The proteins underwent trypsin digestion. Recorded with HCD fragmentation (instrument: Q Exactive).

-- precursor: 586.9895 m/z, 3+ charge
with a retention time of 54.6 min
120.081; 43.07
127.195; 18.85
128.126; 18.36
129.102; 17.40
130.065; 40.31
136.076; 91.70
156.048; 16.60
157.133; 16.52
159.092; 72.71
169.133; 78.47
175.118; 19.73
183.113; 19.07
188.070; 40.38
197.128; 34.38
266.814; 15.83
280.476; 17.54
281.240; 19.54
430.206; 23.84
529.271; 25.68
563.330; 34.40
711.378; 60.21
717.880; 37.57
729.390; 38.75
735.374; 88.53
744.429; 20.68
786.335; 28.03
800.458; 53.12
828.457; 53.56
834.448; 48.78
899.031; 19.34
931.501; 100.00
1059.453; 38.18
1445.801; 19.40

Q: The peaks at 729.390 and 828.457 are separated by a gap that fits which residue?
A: The separation is 99.067, consistent with valine (V) at residue mass 99.068.

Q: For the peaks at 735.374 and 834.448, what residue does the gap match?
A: The gap comes to 99.074. The residue that fits is valine (V), residue mass 99.068.

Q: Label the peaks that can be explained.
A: 120.081 = Imm-F; 169.133 = int VP-CO; 175.118 = y1; 197.128 = int VP; 430.206 = b4; 529.271 = b5; 563.330 = y5; 711.378 = b7-H2O; 729.390 = b7; 735.374 = y7; 800.458 = a8; 828.457 = b8; 834.448 = y8; 931.501 = y9

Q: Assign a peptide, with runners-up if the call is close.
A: RTGDVLSVPVGDAFLGR (confidence 0.99)

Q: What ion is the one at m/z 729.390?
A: The annotation at m/z 729.390 is b7, which stands for the first 7 residues (RTGDVLS), charge 1+.

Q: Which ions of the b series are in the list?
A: b4, b5, b7 and b8.